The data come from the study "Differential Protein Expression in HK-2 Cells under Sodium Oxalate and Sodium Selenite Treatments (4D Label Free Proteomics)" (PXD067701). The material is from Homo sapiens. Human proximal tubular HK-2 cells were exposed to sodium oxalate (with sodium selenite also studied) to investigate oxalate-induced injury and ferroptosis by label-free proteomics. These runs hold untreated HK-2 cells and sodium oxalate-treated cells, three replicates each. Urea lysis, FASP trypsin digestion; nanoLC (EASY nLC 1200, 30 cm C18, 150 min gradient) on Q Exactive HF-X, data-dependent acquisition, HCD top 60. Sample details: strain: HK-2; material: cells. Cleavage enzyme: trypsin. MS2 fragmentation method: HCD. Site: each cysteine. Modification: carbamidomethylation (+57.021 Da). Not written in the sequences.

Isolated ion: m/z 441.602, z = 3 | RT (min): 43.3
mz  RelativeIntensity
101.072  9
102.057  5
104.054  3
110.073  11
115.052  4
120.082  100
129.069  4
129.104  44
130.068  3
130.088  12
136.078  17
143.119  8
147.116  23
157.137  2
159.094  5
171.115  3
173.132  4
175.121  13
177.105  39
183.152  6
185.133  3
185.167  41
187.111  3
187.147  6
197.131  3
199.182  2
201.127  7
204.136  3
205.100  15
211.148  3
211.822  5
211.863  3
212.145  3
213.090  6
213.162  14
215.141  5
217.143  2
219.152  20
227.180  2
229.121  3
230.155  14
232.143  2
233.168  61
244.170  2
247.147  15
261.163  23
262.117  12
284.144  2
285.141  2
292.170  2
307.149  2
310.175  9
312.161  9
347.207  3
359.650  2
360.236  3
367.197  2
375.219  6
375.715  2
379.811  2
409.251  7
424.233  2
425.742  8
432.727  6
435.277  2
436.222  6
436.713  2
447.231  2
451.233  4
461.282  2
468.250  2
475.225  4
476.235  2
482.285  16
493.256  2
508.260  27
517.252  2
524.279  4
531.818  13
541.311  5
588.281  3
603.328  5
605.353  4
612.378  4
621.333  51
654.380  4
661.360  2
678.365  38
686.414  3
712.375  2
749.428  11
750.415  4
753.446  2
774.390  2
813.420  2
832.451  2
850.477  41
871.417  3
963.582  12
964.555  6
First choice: LFVITKPDVYK
Reliability: near certain
Mods: none
Chemical formula: C65H103N13O16
Theoretical neutral mass: 1321.7646 Da
Matched intensity: 61%
Cleavages seen: 9 of 10
Observed mass: 1321.784 Da
Peptide ends: one end was not made by the enzyme
Fragment matches: 120.08 [imm. F]; 233.17 [a2]; 621.33 [y5]; 129.10 [y1-H2O]; 185.17 [internal VI-CO]; 850.48 [y7]; 261.16 [b2]; 147.12 [y1]; 219.15 [internal FV-CO]; 136.08 [imm. Y]; 482.29 [y8^2]; 247.15 [internal FV]; 213.16 [internal VI]; 230.16 [internal TK]; 531.82 [y9^2]; 130.09 [y1-NH3]; 749.43 [y6]; 312.16 [internal PDV]; 425.74 [y7^2]; 409.25 [y3]; 187.15 [internal IT-CO]; 213.09 [internal PD]; 375.22 [y6^2]; 215.14 [internal IT]; 605.35 [y10^2]; 524.28 [y4]; 475.23 [internal PDVY]; 197.13 [internal IT-H2O]; 360.24 [b3]; 292.17 [y2-H2O]; 461.28 [internal FVIT]